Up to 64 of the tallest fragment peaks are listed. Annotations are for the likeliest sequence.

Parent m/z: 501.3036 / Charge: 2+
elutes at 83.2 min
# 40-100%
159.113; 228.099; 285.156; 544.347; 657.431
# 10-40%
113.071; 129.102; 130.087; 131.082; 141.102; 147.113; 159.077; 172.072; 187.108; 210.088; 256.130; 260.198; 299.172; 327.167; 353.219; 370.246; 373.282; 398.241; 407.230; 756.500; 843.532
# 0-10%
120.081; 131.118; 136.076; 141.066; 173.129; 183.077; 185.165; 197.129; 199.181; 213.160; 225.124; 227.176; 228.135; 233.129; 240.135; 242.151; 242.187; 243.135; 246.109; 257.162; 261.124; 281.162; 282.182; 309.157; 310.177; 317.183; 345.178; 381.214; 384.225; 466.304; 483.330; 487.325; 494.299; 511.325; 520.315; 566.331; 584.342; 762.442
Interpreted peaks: y6 (657.431) | y5 (544.347) | int. IGN (285.156) | b3-18 (228.099) | int. SV-28 (159.113) | int. IGNL (398.241) | a2 (131.082) | y2 (260.198) | y1 (147.113) | b2 (159.077) | y8 (843.532) | y7 (756.500) | int. GN (172.072) | y1-18 (129.102) | b4-18 (327.167) | int. SV (187.108) | y3 (373.282) | y1-17 (130.087) | y4 (487.325) | int. VI-28 (185.165) | b2-18 (141.066) | a4 (317.183) | int. NL (228.135) | b3 (246.109) | int. LL-28 (199.181) | int. LL (227.176) | b4 (345.178) | y2-18 (242.187) | int. VI (213.160) | int. VIGN (384.225)
Proposed peptide: ASSVIGNLLK (99%)
Chemical formula: C44H80N12O14; Calculated monoisotopic mass: 1000.5917 Da; Error: +0.9 ppm; Bonds covered: 8 of 9; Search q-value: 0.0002; Taxon: Fusobacterium nucleatum; Observed mass: 1000.593 Da

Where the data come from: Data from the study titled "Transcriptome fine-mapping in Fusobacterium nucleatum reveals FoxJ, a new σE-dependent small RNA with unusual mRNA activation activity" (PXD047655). The sample was obtained from Fusobacterium nucleatum subsp. nucleatum ATCC 23726. Proteolysis: trypsin. Run on Orbitrap Fusion, fragmented with HCD.